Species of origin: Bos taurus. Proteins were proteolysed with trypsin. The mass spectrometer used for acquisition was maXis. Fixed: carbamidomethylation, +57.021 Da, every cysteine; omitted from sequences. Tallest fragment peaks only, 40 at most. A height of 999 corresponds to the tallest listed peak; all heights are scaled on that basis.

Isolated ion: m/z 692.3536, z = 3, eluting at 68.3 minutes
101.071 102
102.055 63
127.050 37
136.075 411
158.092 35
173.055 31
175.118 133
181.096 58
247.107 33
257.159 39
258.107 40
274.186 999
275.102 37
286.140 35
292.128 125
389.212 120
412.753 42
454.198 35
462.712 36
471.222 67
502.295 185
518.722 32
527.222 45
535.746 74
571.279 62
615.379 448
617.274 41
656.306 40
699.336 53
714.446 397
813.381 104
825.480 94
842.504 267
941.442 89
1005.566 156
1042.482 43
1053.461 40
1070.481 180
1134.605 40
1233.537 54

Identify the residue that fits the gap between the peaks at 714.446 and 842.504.
The gap amounts to 128.058; the matching residue is glutamine (Q) at residue mass 128.059.

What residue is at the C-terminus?
Arginine (R)

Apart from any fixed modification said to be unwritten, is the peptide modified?
The answer is no.

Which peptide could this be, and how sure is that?
GDLERQNQEYQVLLDVR
Confidence: 0.99

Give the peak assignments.
175.118 y1; 274.186 y2; 389.212 y3; 502.295 y4; 615.379 y5; 714.446 y6; 842.504 y7; 1005.566 y8; 1134.605 y9; 173.055 b2; 286.140 b3; 571.279 b5; 699.336 b6; 813.381 b7; 941.442 b8; 471.222 b8²⁺; 1070.481 b9; 535.746 b9²⁺; 1233.537 b10; 617.274 b10²⁺; 158.092 y1-NH3; 257.159 y2-NH3; 825.480 y7-NH3; 412.753 y7-H2O²⁺; 462.712 b8-NH3²⁺; 1053.461 b9-NH3; 1042.482 a9; 258.107 QE internal; 292.128 YQ internal; 101.071 imm Q; 102.055 imm E; 136.075 imm Y